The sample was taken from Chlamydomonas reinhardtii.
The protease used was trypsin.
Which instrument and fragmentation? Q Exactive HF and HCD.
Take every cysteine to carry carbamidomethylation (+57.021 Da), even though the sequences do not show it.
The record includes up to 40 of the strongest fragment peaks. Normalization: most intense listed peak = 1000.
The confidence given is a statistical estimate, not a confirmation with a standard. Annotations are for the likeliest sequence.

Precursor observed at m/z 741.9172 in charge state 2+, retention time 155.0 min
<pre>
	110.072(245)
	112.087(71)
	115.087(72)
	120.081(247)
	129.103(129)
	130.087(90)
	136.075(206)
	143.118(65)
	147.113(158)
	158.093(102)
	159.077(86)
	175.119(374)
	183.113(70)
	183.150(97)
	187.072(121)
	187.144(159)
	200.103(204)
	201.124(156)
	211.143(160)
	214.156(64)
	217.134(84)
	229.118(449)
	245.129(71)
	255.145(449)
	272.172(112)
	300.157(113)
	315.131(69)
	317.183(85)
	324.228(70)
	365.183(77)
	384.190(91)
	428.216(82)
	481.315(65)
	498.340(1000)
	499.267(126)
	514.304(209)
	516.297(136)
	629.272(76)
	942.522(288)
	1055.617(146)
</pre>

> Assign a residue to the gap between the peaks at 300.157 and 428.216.
A difference of 128.059 is observed; it matches glutamine (Q), residue mass 128.059.

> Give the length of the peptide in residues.
The peptide is 13 residues long.

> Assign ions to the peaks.
175.119	y1
498.340	y4
942.522	y8
1055.617	y9
229.118	b2
300.157	b3
428.216	b4
158.093	y1-17
481.315	y4-17
201.124	a2
159.077	DA-28 internal
183.150	PL-28 internal
187.072	DA internal
200.103	AQ internal
211.143	PL internal
315.131	DAQ internal
324.228	PLL internal
112.087	R-17 immonium

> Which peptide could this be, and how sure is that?
  LDAQLSELDPLLR (0.99)

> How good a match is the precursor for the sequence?
The expected m/z is 741.9118, making the error +7.3 ppm.

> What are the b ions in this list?
b2, b3 and b4.